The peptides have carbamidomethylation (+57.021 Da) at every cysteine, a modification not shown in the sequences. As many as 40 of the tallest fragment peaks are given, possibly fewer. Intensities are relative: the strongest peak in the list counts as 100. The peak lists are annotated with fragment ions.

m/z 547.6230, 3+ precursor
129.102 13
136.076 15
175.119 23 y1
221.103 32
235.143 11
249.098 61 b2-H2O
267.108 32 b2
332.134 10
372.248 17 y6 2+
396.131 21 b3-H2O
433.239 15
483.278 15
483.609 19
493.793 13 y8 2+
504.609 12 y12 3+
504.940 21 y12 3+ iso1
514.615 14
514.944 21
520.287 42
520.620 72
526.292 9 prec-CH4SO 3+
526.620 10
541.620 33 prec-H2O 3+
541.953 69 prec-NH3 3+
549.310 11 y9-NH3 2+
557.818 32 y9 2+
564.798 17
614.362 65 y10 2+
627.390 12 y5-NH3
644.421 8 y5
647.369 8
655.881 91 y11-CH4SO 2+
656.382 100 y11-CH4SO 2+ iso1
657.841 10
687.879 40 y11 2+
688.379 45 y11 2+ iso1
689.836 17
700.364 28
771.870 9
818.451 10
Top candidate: EHM[+15.9949]IQNEVSILRR (secure)
PTMs: oxidation on M3; Elemental formula: C68H117N23O22S; Precursor mass error: +0.5 ppm; Intensity explained: 65%; Protein match: Serine/threonine-protein kinase DCLK1 (DCLK1, O15075); Protein positions: 430-442; Taxon: Homo sapiens; Measured neutral mass: 1639.847 Da; Stretches of unproven order: N6-E7, S9-R12

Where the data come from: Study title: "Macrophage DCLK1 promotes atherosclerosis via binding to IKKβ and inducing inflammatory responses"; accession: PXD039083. The material is from Homo sapiens. Recorded for this sample: strain: HEK293T; material: cell lysate immunoprecipitate; genotype: Flag-DCLK1 overexpression; extract: co-immunoprecipitation. Protein digestion was performed with trypsin. Spectra from Q Exactive Plus, fragmentation method HCD.